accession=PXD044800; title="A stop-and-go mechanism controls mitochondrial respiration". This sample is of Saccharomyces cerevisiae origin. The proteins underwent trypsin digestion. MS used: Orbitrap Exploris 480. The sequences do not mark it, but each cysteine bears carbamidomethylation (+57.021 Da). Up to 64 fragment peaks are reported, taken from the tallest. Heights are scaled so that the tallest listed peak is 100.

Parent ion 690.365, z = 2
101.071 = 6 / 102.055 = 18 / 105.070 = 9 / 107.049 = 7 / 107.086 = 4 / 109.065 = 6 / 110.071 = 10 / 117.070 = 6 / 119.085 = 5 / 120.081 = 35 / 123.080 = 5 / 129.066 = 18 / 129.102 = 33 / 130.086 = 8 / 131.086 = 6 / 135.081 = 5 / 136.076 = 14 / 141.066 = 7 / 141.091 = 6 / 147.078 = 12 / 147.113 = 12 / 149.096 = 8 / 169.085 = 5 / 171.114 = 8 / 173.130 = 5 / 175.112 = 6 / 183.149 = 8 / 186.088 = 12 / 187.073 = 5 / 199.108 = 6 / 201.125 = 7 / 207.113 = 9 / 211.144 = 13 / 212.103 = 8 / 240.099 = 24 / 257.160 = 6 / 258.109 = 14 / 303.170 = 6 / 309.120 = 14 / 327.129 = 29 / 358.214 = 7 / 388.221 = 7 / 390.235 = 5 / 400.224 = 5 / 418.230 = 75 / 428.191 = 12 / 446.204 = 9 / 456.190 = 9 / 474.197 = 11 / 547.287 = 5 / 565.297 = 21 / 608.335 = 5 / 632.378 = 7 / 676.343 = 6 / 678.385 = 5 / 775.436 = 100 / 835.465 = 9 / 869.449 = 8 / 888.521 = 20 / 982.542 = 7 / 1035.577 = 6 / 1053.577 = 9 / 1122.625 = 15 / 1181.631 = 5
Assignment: EQSFLPLFPSSK (very strong, 99%)
Calculated mass: 1378.7133 Da
Cleavages seen: 8 of 11
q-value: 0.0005
Measured neutral mass: 1378.715 Da
Peak annotations:
ion	m/z
y7	775.436
y4	418.230
immonium F	120.081
y1-H2O	129.102
b3-H2O	327.129
b2-H2O	240.099
y5	565.297
y8	888.521
a1	102.055
y10	1122.625
b2	258.109
internal LP	211.144
y1	147.113
b4-H2O	474.197
y1-NH3	130.086
internal LP-CO	183.149
y7^2	388.221
internal FLP	358.214
immonium Q	101.071
y3-H2O	303.170
y9	1035.577
y4-H2O	400.224
y5-H2O	547.287
y6	678.385